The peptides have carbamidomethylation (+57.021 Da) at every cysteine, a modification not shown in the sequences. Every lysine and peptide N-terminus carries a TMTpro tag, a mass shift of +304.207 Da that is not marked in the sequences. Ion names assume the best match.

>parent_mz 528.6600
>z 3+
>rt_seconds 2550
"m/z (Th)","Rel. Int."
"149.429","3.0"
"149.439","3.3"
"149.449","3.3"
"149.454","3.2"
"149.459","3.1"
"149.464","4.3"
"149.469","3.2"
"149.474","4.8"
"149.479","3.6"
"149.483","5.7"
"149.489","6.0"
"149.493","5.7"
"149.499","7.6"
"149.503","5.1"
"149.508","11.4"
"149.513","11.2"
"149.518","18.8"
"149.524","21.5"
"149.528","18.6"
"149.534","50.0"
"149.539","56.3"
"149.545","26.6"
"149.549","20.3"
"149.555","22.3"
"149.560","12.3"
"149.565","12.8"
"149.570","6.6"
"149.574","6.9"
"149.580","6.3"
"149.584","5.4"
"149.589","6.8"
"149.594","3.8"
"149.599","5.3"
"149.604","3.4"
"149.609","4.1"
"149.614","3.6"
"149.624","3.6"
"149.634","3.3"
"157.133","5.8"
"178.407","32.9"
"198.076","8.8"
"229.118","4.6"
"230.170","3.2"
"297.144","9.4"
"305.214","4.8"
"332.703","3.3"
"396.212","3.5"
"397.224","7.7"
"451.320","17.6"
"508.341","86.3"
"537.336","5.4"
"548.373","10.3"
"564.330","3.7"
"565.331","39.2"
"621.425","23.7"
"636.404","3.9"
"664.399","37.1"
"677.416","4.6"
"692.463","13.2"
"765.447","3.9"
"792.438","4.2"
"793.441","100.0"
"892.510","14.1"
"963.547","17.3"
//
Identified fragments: {"451.320": "y(1) +K", "508.341": "y(2) +G", "621.425": "y(3) +I", "692.463": "y(4) +A", "565.331": "b(2) +PY", "664.399": "b(3) +V", "793.441": "b(4) +E", "892.510": "b(5) +V", "963.547": "b(6) +A", "537.336": "a(2)", "636.404": "a(3)", "765.447": "a(4)", "229.118": "internal VE", "305.214": "intact tag"}
Peptide call: PYVEVAIGK 99%
Elemental formula: C62[13C]14H124N12[15N]4O19; Monoisotopic mass: 1582.9580 Da; Precursor error: +0.1 ppm; Bond coverage: 7 of 8; Species: Homo sapiens; Precursor neutral mass: 1582.958 Da

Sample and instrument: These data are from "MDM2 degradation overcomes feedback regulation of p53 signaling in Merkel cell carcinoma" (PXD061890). Organism: Homo sapiens. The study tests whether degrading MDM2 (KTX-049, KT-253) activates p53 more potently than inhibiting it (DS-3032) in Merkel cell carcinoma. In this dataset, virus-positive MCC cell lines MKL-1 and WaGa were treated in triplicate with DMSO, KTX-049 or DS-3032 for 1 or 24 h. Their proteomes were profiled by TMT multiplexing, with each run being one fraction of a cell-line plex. Proteins were cut into peptides with trypsin. MS instrument: Orbitrap Fusion Lumos | fragmentation: HCD.